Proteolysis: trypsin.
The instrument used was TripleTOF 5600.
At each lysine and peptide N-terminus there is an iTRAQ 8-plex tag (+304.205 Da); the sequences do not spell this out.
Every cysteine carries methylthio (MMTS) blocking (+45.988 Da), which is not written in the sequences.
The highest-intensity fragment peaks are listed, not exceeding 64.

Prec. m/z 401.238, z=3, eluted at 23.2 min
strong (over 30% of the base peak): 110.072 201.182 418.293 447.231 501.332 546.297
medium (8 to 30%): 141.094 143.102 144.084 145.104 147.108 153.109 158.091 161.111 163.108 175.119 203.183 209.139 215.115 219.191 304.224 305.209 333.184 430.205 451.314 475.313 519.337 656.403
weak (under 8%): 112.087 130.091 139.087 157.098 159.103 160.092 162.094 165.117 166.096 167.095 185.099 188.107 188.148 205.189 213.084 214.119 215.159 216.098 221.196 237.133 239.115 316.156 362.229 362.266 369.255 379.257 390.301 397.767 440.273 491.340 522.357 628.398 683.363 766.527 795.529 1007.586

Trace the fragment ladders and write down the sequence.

The precursor appears at m/z 401.238 with charge 3+; its neutral mass is 1200.692 Da.

The y-ion series, read from the C-terminus, with a start of 19.018 (water plus a proton):
y1 175.119: +156.101 = R
y3 333.184: +158.065 = a gap that may be A + S, or G + T (this step gives no order)
y4 447.231: +114.047 = N
y5 546.297: +99.066 = V
y6 683.363: +137.066 = H
Gap from the last y ion to MH+: 518.34 = a gap that may be L/I + T, after taking off the terminal +304.21 (this step gives no order)

The b series is read from the N-terminus and starts from a proton (1.007):
b1 418.293: +417.286 = L/I with the terminal +304.21
b2 519.337: +101.044 = T
b3 656.403: +137.066 = H

Result: LTHVN[gap 158.065]R, incomplete where a mass is shown. Any L could be I.

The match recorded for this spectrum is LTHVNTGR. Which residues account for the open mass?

The gap of 158.065 is TG, calculated 158.069.
Total: 1200.688 Da calculated, 1200.692 Da from the precursor.

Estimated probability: 0.99
Peak assignments:
175.119 y1
333.184 y3
167.095 y3²⁺
447.231 y4
546.297 y5
683.363 y6
418.293 b1
519.337 b2
656.403 b3
158.091 y1-NH3
215.115 y2-NH3
316.156 y3-NH3
430.205 y4-NH3
501.332 b2-H2O
390.301 a1
491.340 a2
628.398 a3
209.139 internal-HV-CO
214.119 internal-VN
216.098 internal-NT
237.133 internal-HV
239.115 internal-TH
110.072 immonium H
112.087 immonium R-NH3
305.209 tag ion